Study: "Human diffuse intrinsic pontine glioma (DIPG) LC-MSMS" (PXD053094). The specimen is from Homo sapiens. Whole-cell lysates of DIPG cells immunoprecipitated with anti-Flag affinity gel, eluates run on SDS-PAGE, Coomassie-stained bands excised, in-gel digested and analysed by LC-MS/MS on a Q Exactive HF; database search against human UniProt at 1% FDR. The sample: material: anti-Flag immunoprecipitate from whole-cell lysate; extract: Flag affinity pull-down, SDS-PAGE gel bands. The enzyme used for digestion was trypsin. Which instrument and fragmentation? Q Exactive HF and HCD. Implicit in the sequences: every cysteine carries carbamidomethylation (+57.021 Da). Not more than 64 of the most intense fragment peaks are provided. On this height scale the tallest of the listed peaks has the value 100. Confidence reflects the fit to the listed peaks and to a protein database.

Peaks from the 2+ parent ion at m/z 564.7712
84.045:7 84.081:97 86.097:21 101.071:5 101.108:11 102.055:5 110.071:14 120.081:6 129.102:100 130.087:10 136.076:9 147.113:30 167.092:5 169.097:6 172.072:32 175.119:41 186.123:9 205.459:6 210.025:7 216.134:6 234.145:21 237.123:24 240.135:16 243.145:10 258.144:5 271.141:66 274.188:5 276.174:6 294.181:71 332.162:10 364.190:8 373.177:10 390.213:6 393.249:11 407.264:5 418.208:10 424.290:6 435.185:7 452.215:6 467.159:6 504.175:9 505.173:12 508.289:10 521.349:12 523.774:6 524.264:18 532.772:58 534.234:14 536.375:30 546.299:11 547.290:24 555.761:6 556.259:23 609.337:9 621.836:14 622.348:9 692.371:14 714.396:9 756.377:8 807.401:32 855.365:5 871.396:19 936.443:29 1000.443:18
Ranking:
* KEDM[+15.9949]TYAVR, 0.99
PTMs: oxidation on M4
Calculated monoisotopic mass: 1127.5281 Da
Precursor error: -0.2 ppm
Explained intensity: 39%
Bonds covered: 7 of 8
Source protein: Serine/arginine-rich splicing factor 1 (SRSF1, Q07955)
Protein's organism: Homo sapiens
Peak annotations:
84.045 7 imm(E-H2O)
84.081 97 imm(K-NH3)
86.097 21 n/a
101.071 5 n/a
101.108 11 a1+
102.055 5 imm(E)
110.071 14 n/a
120.081 6 n/a
129.102 100 n/a
130.087 10 n/a
136.076 9 imm(Y)
147.113 30 n/a
167.092 5 n/a
169.097 6 n/a
172.072 32 n/a
175.119 41 y1+
186.123 9 n/a
205.459 6 n/a
210.025 7 n/a
216.134 6 n/a
234.145 21 n/a
237.123 24 n/a
240.135 16 b2-H2O+
243.145 10 n/a
258.144 5 b2+
271.141 66 n/a
274.188 5 y2+
276.174 6 n/a
294.181 71 n/a
332.162 10 n/a
364.190 8 n/a
373.177 10 b3+
390.213 6 n/a
393.249 11 n/a
407.264 5 n/a
418.208 10 n/a
424.290 6 n/a
435.185 7 n/a
452.215 6 n/a
467.159 6 n/a
504.175 9 n/a
505.173 12 n/a
508.289 10 y4+
521.349 12 n/a
523.774 6 n/a
524.264 18 n/a
532.772 58 prec-CH4SO++
534.234 14 n/a
536.375 30 n/a
546.299 11 n/a
547.290 24 n/a
555.761 6 prec-H2O++
556.259 23 prec-NH3++
609.337 9 y5+
621.836 14 n/a
622.348 9 n/a
692.371 14 y6-CH4SO+
714.396 9 n/a
756.377 8 y6+
807.401 32 y7-CH4SO+
855.365 5 b7+
871.396 19 y7+
936.443 29 y8-CH4SO+
1000.443 18 y8+